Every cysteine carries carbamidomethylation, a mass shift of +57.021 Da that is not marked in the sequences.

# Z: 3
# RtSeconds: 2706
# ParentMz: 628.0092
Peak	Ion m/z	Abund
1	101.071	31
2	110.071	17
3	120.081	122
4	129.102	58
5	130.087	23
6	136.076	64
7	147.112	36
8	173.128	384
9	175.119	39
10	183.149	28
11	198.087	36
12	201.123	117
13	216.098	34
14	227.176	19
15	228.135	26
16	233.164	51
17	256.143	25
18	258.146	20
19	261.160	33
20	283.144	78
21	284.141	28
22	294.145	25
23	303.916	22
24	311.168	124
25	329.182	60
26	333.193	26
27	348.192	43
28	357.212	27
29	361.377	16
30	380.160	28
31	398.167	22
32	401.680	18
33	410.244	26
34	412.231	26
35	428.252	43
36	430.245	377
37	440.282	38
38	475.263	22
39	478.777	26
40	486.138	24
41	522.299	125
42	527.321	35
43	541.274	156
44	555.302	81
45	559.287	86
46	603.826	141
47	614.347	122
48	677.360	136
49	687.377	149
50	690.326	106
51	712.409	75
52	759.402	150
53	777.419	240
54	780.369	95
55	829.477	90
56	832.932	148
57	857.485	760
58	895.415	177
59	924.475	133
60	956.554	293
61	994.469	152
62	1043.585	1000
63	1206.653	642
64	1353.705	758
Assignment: TVQSIFYSVGLKEPWK, probability 0.99
Chemical formula: C90H136N20O24
Monoisotopic mass: 1881.0036 Da
Mass error: +1.1 ppm
Explained intensity: 80%
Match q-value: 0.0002
Precursor neutral mass: 1881.006 Da
Interpreted peaks:
| m/z | ion |
|---|---|
| 101.071 | immonium Q |
| 120.081 | immonium F |
| 129.102 | y1-H2O |
| 130.087 | y1-NH3 |
| 136.076 | immonium Y |
| 147.112 | y1 |
| 173.128 | a2 |
| 198.087 | internal QS-H2O |
| 201.123 | b2 |
| 216.098 | internal QS |
| 228.135 | internal VQ |
| 233.164 | internal IF-CO |
| 256.143 | internal PW-CO |
| 258.146 | internal KE |
| 261.160 | internal IF |
| 284.141 | internal PW |
| 311.168 | b3-H2O |
| 329.182 | b3 |
| 333.193 | y2 |
| 348.192 | internal SIF |
| 357.212 | internal SVGL |
| 380.160 | internal FYS-H2O |
| 398.167 | internal FYS |
| 412.231 | y3-H2O |
| 428.252 | internal VQSI |
| 430.245 | y3 |
| 478.777 | y8²⁺ |
| 522.299 | y9²⁺ |
| 541.274 | y4-H2O |
| 559.287 | y4 |
| 603.826 | y10²⁺ |
| 677.360 | y11²⁺ |
| 687.377 | y5 |
| 777.419 | y13²⁺ |
| 832.932 | y14-NH3²⁺ |
| 857.485 | y7 |
| 956.554 | y8 |
| 1043.585 | y9 |
| 1206.653 | y10 |
| 1353.705 | y11 |

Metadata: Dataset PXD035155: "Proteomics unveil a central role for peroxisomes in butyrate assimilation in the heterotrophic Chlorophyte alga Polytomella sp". The specimen is from Polytomella sp. SAG 198.80. The study asks which metabolic pathways let the non-photosynthetic green alga Polytomella sp. assimilate butyrate, a volatile fatty acid found in dark fermentation effluents. Cells were grown on acetate or butyrate at 1 gC/L, sampled in exponential phase and compared by label-free quantitative proteomics, with three biological replicates per carbon source. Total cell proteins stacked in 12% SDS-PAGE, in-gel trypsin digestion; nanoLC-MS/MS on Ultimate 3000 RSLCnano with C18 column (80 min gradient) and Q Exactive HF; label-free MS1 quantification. The sample: strain: SAG 198.80; material: cells; medium: HBP medium with butyrate (1 gC/L); time: exponential growth phase. The digest was prepared with trypsin. The data come from Q Exactive HF.